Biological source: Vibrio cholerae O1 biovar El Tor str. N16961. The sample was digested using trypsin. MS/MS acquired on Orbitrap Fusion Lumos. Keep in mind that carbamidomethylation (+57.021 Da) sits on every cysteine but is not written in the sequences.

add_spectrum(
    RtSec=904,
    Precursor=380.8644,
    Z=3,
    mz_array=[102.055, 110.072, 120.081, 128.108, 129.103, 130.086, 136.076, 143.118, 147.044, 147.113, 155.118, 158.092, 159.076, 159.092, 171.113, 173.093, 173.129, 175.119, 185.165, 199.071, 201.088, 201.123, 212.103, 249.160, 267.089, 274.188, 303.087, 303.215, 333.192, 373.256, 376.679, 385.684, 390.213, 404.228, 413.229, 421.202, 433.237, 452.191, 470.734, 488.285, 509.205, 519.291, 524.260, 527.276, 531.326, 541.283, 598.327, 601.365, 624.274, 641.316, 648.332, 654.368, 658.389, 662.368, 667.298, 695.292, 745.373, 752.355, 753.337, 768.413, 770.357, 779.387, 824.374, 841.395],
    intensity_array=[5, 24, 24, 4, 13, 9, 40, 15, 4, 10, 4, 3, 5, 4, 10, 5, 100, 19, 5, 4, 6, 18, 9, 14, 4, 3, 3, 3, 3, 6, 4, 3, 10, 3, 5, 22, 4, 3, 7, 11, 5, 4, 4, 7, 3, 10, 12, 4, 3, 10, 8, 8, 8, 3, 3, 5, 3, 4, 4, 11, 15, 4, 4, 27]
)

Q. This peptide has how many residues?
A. 10 residues long.

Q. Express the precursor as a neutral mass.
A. Result 1139.571 Da; calc: (m/z − 1.00728) × 3.

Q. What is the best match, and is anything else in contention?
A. SLVAENHGWK - 99%

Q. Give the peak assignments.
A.
m/z 173.129: a2
m/z 841.395: y7
m/z 110.072: imm H
m/z 421.202: y7^2+
m/z 201.123: b2
m/z 770.357: y6
m/z 143.118: VA-CO internal
m/z 129.103: y1-H2O
m/z 147.113: y1
m/z 641.316: y5
m/z 390.213: y3
m/z 171.113: VA internal
m/z 130.086: y1-NH3
m/z 470.734: y8^2+
m/z 527.276: y4
m/z 201.088: AE internal
m/z 173.093: AE-CO internal
m/z 102.055: imm E
m/z 376.679: y6-H2O^2+
m/z 753.337: y6-NH3
m/z 824.374: y7-NH3
m/z 752.355: y6-H2O
m/z 159.092: imm W
m/z 333.192: y2
m/z 385.684: y6^2+
m/z 452.191: AENH internal

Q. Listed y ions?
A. y1, y2, y3, y4, y5, y6, y7 and y8.

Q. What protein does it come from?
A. Cyclic GMP-AMP synthase (dncV, Q9KVG7), residues 164 to 173.

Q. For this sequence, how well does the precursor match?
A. Calc. m/z 380.8647, error -0.9 ppm.